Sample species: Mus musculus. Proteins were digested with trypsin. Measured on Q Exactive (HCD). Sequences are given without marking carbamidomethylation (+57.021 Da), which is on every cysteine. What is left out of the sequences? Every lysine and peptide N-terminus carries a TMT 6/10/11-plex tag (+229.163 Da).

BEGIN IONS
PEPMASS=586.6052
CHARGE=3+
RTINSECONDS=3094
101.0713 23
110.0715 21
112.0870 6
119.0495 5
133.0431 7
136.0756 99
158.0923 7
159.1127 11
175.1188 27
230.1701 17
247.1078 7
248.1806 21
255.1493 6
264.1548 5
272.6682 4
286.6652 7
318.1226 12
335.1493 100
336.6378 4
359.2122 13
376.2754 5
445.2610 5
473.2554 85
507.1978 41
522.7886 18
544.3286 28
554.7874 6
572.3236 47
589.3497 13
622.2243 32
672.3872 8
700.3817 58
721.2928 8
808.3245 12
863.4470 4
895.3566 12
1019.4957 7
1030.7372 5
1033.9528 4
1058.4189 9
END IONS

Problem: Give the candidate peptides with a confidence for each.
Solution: ENVQYSSVN[+0.9840]GDCR
Estimated confidence: secure

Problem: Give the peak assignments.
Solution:
335.15 → y2
136.08 → imm(Y)
473.26 → b2
700.38 → b4
572.32 → b3
507.20 → y4
622.22 → y5
544.33 → a3
175.12 → y1
101.07 → imm(Q)
230.17 → whole tag
359.21 → b1
895.36 → y8
318.12 → y2-NH3
808.32 → y7
1058.42 → y9
672.39 → a4
721.29 → y6
133.04 → imm(C(cam))
158.09 → y1-NH3
1019.50 → b7-H2O
112.09 → imm(R-NH3)
445.26 → a2
863.45 → b5

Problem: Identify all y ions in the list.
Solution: y1, y2, y4, y5, y6, y7, y8 and y9.

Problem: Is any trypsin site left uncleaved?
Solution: The peptide contains none.